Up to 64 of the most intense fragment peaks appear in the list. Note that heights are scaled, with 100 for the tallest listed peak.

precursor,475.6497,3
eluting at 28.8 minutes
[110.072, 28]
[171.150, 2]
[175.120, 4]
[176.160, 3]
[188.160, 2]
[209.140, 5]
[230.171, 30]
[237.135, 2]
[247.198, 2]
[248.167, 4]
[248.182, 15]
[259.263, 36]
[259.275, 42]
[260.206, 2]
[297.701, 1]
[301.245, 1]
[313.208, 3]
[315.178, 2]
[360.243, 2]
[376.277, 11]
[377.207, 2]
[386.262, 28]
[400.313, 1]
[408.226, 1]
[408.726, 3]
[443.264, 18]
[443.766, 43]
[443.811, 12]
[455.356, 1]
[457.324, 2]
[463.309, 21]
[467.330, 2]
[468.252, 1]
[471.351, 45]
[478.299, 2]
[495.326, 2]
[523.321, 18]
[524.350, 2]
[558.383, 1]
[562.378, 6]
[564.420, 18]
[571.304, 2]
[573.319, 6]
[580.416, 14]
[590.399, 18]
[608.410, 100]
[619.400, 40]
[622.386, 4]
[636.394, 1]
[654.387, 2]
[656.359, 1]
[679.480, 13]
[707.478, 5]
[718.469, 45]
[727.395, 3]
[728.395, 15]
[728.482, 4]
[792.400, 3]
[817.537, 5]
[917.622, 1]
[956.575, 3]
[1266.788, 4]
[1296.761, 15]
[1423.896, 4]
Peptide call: IK[TMT6plex]HVVGVSK[TMT6plex] - 99%
Mods: a TMT 6/10/11-plex tag on K2 and a TMT 6/10/11-plex tag on K9 | Monoisotopic mass: 1423.9281 Da | Backbone bonds with an ion: 7 of 8 | Residues the ladder does not order: I1-K2
Labelled peaks:
[110.072, 28] <Imm-H>
[171.150, 2] <n/a>
[175.120, 4] <n/a>
[176.160, 3] <n/a>
[188.160, 2] <n/a>
[209.140, 5] <int. HV-CO>
[230.171, 30] <whole tag>
[237.135, 2] <int. HV>
[247.198, 2] <n/a>
[248.167, 4] <n/a>
[248.182, 15] <n/a>
[259.263, 36] <n/a>
[259.275, 42] <n/a>
[260.206, 2] <n/a>
[297.701, 1] <n/a>
[301.245, 1] <n/a>
[313.208, 3] <n/a>
[315.178, 2] <n/a>
[360.243, 2] <n/a>
[376.277, 11] <y1>
[377.207, 2] <n/a>
[386.262, 28] <n/a>
[400.313, 1] <n/a>
[408.226, 1] <n/a>
[408.726, 3] <n/a>
[443.264, 18] <n/a>
[443.766, 43] <n/a>
[443.811, 12] <n/a>
[455.356, 1] <n/a>
[457.324, 2] <n/a>
[463.309, 21] <y2>
[467.330, 2] <int. K[TMT6plex]H-CO>
[468.252, 1] <n/a>
[471.351, 45] <b2>
[478.299, 2] <n/a>
[495.326, 2] <int. K[TMT6plex]H>
[523.321, 18] <n/a>
[524.350, 2] <n/a>
[558.383, 1] <n/a>
[562.378, 6] <y3>
[564.420, 18] <n/a>
[571.304, 2] <n/a>
[573.319, 6] <n/a>
[580.416, 14] <a3>
[590.399, 18] <b3-H2O>
[608.410, 100] <b3>
[619.400, 40] <y4>
[622.386, 4] <n/a>
[636.394, 1] <n/a>
[654.387, 2] <n/a>
[656.359, 1] <n/a>
[679.480, 13] <a4>
[707.478, 5] <b4>
[718.469, 45] <y5>
[727.395, 3] <n/a>
[728.395, 15] <n/a>
[728.482, 4] <n/a>
[792.400, 3] <n/a>
[817.537, 5] <y6>
[917.622, 1] <n/a>
[956.575, 3] <n/a>
[1266.788, 4] <n/a>
[1296.761, 15] <n/a>
[1423.896, 4] <n/a>

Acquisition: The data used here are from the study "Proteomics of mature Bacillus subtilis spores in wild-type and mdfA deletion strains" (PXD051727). The analysed material came from Bacillus subtilis PY79. Sample details: strain: PY79; material: mature spores; extract: high pH reversed-phase peptide fraction; fraction: 7. The peptides come from proteins digested with trypsin. Data were collected on Orbitrap Fusion.